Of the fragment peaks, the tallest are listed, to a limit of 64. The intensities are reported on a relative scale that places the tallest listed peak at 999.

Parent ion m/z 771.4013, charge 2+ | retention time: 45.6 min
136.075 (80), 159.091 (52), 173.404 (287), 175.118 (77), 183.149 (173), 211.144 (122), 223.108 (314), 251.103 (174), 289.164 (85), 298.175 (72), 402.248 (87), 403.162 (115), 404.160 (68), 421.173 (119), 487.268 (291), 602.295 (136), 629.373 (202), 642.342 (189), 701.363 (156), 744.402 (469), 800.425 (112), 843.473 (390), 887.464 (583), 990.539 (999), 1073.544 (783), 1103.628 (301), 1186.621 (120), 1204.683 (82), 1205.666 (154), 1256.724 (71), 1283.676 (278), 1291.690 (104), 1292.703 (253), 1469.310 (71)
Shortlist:
1. SYSTLFVDNILNR: 99%
Elemental formula: C69H108N18O22
Theoretical neutral mass: 1540.7886 Da
Intensity explained: 50%
Protein's organism: Ferrimicrobium acidiphilum
Neutral mass: 1540.788 Da
Explained peaks:
imm. Y 136.075
y1 175.118
a2 223.108
b2 251.103
y2 289.164
y3 402.248
b4-H2O 421.173
y8-NH3(2+) 487.268
y5 629.373
y6 744.402
y7 843.473
y8 990.539
y9 1103.628
y10 1204.683
y11 1291.690

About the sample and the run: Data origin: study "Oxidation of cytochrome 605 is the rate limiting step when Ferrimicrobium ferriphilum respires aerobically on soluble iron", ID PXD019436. Sample origin: Ferrimicrobium acidiphilum DSM 19497. The sample: strain: DSM 19497; material: cells. Enzyme: trypsin. Spectra were acquired by HCD fragmentation; the instrument was Orbitrap Fusion.